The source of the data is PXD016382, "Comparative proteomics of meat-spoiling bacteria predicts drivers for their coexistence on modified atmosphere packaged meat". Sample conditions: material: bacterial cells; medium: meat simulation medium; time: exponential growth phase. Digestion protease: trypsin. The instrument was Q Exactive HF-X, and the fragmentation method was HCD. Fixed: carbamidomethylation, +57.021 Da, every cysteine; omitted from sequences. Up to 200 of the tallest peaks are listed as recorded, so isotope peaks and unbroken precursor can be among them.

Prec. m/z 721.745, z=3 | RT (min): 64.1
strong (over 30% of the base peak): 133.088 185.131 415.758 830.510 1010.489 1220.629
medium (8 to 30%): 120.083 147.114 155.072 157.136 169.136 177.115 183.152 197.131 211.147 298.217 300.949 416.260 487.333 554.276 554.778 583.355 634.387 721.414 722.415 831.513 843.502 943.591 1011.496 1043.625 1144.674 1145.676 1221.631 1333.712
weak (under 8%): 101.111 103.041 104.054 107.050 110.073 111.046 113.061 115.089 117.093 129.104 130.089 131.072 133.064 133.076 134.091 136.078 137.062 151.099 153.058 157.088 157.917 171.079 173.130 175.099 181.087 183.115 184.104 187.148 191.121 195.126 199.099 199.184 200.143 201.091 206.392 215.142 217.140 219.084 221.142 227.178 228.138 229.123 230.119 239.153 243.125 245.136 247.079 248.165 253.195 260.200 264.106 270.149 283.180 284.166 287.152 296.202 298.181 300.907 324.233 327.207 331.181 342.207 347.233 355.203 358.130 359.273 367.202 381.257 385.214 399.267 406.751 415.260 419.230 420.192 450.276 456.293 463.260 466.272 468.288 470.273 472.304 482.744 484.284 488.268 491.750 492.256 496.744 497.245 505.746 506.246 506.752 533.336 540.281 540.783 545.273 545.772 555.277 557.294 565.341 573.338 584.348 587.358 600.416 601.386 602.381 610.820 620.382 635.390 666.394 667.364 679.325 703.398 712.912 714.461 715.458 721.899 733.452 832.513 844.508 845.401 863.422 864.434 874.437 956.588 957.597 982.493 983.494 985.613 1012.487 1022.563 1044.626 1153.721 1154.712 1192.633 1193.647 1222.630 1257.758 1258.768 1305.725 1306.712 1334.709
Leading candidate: DMYRLPSFPLIPVTSVVTK, probability 0.99
Modified residues: none
Calculated mass: 2162.1809 Da
Matched intensity: 43%
Backbone bonds with an ion: 13 of 18
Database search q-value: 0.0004
From protein: Alpha/beta hydrolase (CKN69_12070, A0A5F0MCP8)
Position in protein: 206-224
Protein's organism: Carnobacterium divergens
Residues whose order the peaks leave open: D1-M2, Y3-L5, P6-S7, S15-V16
Identified fragments:
147.114 y1
248.165 y2
347.233 y3
533.336 y5
634.387 y6
733.452 y7
830.510 y8
415.758 y8++
943.591 y9
472.304 y9++
1153.721 y11
247.079 b2
679.325 b5
863.422 b7
1010.489 b8
505.746 b8++
554.276 b9++
1220.629 b10
610.820 b10++
1333.712 b11
667.364 b11++
129.104 y1-H2O
130.089 y1-NH3
215.142 y4-NH3++
406.751 y8-H2O++
845.401 b7-H2O
496.744 b8-H2O++
545.273 b9-H2O++
219.084 a2
982.493 a8
1192.633 a10
1305.725 a11
298.181 int(LPS)
324.233 int(PLI)
385.214 int(PVTS)
484.284 int(PVTSV)
583.355 int(PVTSVV)
104.054 imm M
120.083 imm F
136.078 imm Y
416.260 y8++ isotope
497.245 b8-H2O++ isotope
506.246 b8++ isotope
506.752 b8++ 2nd isotope
545.772 b9-H2O++ isotope
554.778 b9++ isotope
555.277 b9++ 2nd isotope
635.390 y6 isotope
831.513 y8 isotope
832.513 y8 2nd isotope
983.494 a8 isotope
1011.496 b8 isotope
1221.631 b10 isotope
1222.630 b10 2nd isotope
1334.709 b11 isotope